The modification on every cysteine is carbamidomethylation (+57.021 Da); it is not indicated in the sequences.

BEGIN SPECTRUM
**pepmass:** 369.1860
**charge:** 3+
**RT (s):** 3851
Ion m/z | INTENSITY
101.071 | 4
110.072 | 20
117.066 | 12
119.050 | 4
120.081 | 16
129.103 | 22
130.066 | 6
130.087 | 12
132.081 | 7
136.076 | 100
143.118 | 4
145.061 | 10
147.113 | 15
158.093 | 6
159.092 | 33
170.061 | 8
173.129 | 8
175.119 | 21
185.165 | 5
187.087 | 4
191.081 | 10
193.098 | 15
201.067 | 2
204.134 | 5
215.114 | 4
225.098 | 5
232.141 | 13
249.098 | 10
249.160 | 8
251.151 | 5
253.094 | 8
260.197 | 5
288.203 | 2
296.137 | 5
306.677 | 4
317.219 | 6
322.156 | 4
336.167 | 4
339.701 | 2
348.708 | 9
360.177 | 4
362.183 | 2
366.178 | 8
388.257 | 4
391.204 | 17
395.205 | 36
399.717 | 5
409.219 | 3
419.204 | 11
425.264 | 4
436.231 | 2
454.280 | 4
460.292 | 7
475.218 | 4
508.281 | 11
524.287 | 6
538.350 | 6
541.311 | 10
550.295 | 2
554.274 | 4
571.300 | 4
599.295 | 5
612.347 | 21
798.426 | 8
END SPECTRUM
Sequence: SGYWASHLGK
Match probability: 99%
Lower-ranked matches: none
Matched intensity: 58%
Bonds covered: 8 of 9
Neutral mass: 1104.536 Da
Matched peaks: 136.076 is imm. Y; 395.205 is internal SHLG; 159.092 is imm. W; 129.103 is y1-H2O; 612.347 is y6; 110.072 is imm. H; 391.204 is y7-NH3 2+; 147.113 is y1; 130.087 is y1-NH3; 117.066 is a2; 145.061 is b2; 541.311 is y5; 798.426 is y7; 317.219 is y3; 524.287 is y5-NH3; 225.098 is internal SH; 296.137 is internal ASH; 204.134 is y2; 399.717 is y7 2+; 251.151 is internal HL; 306.677 is y6 2+; 454.280 is y4; 409.219 is internal ASHL

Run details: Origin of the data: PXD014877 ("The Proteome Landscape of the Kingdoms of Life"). The protein sample was treated with trypsin for digestion. Acquired on Q Exactive with HCD.